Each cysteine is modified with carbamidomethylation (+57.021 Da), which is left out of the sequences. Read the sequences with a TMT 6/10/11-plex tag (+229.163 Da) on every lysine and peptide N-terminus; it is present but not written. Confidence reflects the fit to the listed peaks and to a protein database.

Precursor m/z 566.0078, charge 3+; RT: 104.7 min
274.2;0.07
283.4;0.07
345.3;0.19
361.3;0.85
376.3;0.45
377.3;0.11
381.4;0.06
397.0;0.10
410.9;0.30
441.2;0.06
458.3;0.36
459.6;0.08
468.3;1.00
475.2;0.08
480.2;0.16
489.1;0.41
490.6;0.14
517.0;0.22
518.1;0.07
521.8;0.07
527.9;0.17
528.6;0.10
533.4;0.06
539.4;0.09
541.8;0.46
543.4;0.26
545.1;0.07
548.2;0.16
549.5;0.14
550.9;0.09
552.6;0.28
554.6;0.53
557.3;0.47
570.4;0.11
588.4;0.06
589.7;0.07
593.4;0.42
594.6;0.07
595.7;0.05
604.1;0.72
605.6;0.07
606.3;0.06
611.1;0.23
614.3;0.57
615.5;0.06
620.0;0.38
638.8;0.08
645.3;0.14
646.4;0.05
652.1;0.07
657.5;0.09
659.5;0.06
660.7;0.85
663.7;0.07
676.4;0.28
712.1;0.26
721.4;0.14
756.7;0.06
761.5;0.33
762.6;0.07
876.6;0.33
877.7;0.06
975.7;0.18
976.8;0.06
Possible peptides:
- HLIQVDFGVLAVR - almost certain
Mods: only the fixed ones | Formula: C76[13C]4H131N20[15N]O19 | Calculated mass: 1695.0035 Da | Error: -1.1 ppm | Backbone bonds with an ion: 9 of 12 | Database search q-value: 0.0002 | Organism: Homo sapiens | Order not fixed by the main ion series: H1-I3, V12-R13
Matched peaks: 274.2 -> y2 | 345.3 -> y3 | 361.3 -> b4++ | 381.4 -> y7++ | 410.9 -> b5++ | 441.2 -> y4-NH3 | 458.3 -> y4 | 468.3 -> b6++ | 539.4 -> y5-H2O | 541.8 -> b7++ | 543.4 -> y10-H2O++ | 552.6 -> y10++ | 557.3 -> y5 | 570.4 -> b8++ | 593.4 -> b3 | 594.6 -> b3 M+1 | 611.1 -> b9-H2O++ | 614.3 -> y6 | 615.5 -> y6 M+1 | 620.0 -> b9++ | 676.4 -> b10++ | 712.1 -> b11++ | 721.4 -> b4 | 761.5 -> y7 or b12++ | 876.6 -> y8 | 877.7 -> y8 M+1

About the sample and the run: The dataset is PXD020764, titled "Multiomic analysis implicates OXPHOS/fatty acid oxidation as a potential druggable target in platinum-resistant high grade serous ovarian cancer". Sample: Homo sapiens. Conditions of this sample: material: cells; health: high grade serous ovarian cancer; extract: acetyl-lysine peptide enrichment (acetylome); multiplexed conditions: cell line pairs (platinum-sensitive and resistant), carboplatin 8 h, 24 h or vehicle, plus bridge channel. Proteins were proteolysed with trypsin. Measured on Orbitrap Fusion (CID). Low-resolution MS/MS; allow 0.5 m/z on fragment masses.